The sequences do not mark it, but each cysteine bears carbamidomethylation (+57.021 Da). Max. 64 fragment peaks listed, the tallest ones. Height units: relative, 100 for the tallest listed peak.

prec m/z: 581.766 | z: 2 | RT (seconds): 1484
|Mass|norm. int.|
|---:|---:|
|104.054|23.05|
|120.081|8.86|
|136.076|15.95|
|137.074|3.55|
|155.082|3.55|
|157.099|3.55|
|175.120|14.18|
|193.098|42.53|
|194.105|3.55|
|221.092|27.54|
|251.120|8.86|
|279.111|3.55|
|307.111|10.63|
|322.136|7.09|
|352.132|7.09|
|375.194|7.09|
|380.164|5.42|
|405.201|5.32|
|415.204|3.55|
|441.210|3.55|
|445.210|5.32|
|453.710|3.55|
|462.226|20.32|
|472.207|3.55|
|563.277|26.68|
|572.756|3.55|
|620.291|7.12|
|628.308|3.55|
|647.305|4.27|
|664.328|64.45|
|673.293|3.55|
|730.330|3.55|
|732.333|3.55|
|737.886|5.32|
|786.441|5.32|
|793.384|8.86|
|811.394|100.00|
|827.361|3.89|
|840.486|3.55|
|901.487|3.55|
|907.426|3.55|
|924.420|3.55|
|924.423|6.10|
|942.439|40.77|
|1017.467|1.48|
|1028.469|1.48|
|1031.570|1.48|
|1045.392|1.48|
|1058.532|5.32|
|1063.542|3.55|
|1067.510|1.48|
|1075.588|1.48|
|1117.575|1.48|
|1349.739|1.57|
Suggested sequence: GYMFTTSAER - very high, 99%
Modifications: none; Chemical formula: C50H75N13O17S; Matched intensity: 76%; Backbone bonds with an ion: 7 of 9; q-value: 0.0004; Residues whose order the peaks leave open: G1-Y2, A8-E9
Ion assignments:
175.120,y1
375.194,y3
462.226,y4
563.277,y5
664.328,y6
811.394,y7
942.439,y8
221.092,b2
352.132,b3
445.210,y4-NH3
647.305,y6-NH3
793.384,y7-H2O
924.423,y8-H2O
193.098,a2
572.756,precursor-H2O++
380.164,int(MFT)
104.054,imm M
120.081,imm F
136.076,imm Y

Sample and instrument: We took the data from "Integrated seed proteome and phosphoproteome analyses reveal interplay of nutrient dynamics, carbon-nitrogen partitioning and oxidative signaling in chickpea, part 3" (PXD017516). Organism of origin: Cicer arietinum. Peptides were generated by digestion with trypsin. The measurements were made on TripleTOF 6600.